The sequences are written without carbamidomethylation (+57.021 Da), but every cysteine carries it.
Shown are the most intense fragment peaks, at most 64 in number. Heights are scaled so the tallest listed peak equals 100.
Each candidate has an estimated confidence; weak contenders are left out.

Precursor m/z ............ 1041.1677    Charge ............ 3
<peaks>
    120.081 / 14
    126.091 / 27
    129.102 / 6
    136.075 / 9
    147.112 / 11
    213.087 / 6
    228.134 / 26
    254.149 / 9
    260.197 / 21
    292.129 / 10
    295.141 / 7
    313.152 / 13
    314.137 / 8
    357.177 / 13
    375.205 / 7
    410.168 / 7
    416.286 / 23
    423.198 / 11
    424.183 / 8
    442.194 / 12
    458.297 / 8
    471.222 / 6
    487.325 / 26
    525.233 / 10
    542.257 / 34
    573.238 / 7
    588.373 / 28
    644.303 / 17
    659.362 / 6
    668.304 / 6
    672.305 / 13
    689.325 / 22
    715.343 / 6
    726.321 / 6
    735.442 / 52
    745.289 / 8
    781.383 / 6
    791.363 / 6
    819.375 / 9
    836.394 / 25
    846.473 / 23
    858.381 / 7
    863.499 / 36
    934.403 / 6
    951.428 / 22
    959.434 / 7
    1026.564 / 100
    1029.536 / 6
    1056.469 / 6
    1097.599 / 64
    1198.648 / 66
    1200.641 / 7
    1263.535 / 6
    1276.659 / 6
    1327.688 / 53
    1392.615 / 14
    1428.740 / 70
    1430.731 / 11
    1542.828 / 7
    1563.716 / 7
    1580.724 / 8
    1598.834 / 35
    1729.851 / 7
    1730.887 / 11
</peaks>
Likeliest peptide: GK[+42.0106]ENAFFDPNTEMGLTETAYQFTAGVLK (85%)
Modifications: acetylation on K2 | Molecular formula: C140H209N33O46S | Calculated mass: 3120.4750 Da | Precursor error: +2.0 ppm | Bonds covered: 21 of 27 | Observed mass: 3120.481 Da | Order not fixed by the main ion series: G1-K2, P9-E12, G14-L15, G25-V26
Ions assigned:
- 120.081: immonium F
- 126.091: immonium K(ac)-NH3
- 129.102: y1-H2O
- 136.075: immonium Y
- 147.112: y1
- 213.087: internal-DP
- 228.134: b2
- 260.197: y2
- 292.129: internal-YQ
- 295.141: internal-FF
- 313.152: internal-PNT
- 357.177: b3
- 410.168: internal-FFD
- 416.286: y4
- 442.194: internal-PNTE
- 471.222: b4
- 487.325: y5
- 525.233: b5-NH3
- 542.257: b5
- 573.238: internal-PNTEM
- 588.373: y6
- 672.305: b6-NH3
- 689.325: b6
- 735.442: y7
- 819.375: b7-NH3
- 836.394: b7
- 846.473: y8-NH3
- 863.499: y8
- 934.403: b8-NH3
- 951.428: b8
- 1026.564: y9
- 1097.599: y10
- 1198.648: y11
- 1327.688: y12
- 1392.615: b12
- 1428.740: y13
- 1598.834: y15

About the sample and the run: The sample originates from Staphylococcus aureus. Digestion enzyme: trypsin. The spectra were recorded on Orbitrap Fusion Lumos.